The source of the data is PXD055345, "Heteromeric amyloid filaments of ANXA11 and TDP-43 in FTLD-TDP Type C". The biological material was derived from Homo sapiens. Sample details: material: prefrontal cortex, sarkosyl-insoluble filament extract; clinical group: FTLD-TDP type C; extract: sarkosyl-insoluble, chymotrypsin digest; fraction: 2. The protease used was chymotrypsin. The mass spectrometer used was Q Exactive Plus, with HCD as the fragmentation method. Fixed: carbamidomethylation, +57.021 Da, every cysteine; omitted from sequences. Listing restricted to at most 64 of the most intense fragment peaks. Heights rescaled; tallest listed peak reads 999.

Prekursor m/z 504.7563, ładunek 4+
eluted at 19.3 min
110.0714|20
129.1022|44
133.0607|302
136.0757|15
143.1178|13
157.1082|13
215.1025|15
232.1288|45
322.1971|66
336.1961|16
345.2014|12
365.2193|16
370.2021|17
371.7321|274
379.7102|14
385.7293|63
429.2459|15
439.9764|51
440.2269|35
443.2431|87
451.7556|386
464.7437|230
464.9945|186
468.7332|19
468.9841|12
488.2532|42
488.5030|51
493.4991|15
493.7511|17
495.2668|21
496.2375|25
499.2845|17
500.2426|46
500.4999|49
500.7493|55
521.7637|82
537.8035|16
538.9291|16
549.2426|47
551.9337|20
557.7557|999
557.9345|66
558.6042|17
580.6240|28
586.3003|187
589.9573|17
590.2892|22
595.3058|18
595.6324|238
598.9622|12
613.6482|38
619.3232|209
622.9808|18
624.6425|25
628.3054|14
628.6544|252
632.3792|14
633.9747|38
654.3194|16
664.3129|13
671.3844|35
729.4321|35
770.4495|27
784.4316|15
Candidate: RGPGQSRMEDTRDKGLVN (good)
Molecular formula: C80H138N30O29S
Calculated monoisotopic mass: 2014.9967 Da
Intensity explained: 54%
Bond coverage: 7 of 17
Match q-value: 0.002
From protein: YLP motif-containing protein 1 (YLPM1, P49750)
Residues: 1021-1038
Protein's organism: Homo sapiens
Precursor neutral mass: 2014.996 Da
Matched peaks: 133.0607 = y1, 215.1025 = y2-NH3, 232.1288 = y2, 370.2021 = b7++, 443.2431 = y8-NH3++, 451.7556 = y8++, 500.2426 = b9++, 500.4999 = p-NH3++++, 500.7493 = p-NH3++++ isotope, 538.9291 = b14+++, 549.2426 = b10-NH3++, 557.7557 = b10++, 557.9345 = b15+++, 595.6324 = b16+++, 628.6544 = b17+++, 784.4316 = y7-NH3